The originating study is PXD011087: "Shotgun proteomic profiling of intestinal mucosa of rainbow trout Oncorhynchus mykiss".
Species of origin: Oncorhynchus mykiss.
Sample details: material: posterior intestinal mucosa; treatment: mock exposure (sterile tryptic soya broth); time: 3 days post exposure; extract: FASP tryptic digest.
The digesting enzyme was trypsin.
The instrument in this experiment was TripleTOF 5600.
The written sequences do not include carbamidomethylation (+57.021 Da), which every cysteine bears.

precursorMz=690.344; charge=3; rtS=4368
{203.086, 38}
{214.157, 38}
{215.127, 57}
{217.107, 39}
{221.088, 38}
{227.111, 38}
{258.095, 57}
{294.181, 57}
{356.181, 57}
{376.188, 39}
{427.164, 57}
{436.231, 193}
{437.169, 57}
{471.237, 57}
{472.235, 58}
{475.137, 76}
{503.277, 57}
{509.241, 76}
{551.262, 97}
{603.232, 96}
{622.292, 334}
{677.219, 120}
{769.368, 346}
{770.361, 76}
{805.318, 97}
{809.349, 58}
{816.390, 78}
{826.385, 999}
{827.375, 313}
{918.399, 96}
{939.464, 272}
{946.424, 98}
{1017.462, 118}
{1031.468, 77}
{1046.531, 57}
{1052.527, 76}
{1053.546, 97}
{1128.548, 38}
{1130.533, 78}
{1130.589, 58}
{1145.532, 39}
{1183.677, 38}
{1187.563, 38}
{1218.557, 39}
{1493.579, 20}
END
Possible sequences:
#1 VLKPCGCMALLGFADNFR: 90%
Elemental formula: C91H145N25O24S3
Theoretical neutral mass: 2068.0056 Da
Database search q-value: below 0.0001
Precursor neutral mass: 2068.010 Da
Residues the ladder does not order: V1-M8, N16-R18
Fragment assignments:
ion	m/z
int. MA	203.09
y3	436.23
b9 2+	509.24
y4	551.26
y5	622.29
int. PCGCMA	677.22
y6	769.37
y7-NH3	809.35
y7	826.39
y8	939.46
b8	946.42
b9	1017.46
b10	1130.53